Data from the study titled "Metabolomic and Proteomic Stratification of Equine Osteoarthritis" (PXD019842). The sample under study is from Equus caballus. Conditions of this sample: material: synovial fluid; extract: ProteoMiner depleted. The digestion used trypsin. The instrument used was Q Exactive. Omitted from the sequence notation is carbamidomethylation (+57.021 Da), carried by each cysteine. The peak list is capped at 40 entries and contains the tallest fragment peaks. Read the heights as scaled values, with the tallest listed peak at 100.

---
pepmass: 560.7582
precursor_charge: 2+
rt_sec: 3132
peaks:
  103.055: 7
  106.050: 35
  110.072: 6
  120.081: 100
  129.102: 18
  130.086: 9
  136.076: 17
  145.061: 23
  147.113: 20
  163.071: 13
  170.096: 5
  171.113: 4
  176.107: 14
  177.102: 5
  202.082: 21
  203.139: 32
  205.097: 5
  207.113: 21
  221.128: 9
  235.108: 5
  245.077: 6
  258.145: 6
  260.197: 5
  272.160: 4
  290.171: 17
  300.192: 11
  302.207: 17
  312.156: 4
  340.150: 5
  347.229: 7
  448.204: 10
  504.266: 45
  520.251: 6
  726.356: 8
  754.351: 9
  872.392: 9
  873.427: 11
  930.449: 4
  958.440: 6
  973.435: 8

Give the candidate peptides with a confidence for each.
FTDRFSFGGS [99%]

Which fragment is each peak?
immonium F at 120.081, y1 at 106.050, y2-H2O at 145.061, y3-H2O at 202.082, internal-FS-CO at 207.113, y2 at 163.071, a2 at 221.128, b6 at 754.351, y8 at 872.392, a6 at 726.356, y9 at 973.435, b8 at 958.440, b4 at 520.251, internal-FS at 235.108, internal-FG-CO at 177.102, internal-FG at 205.097, a8 at 930.449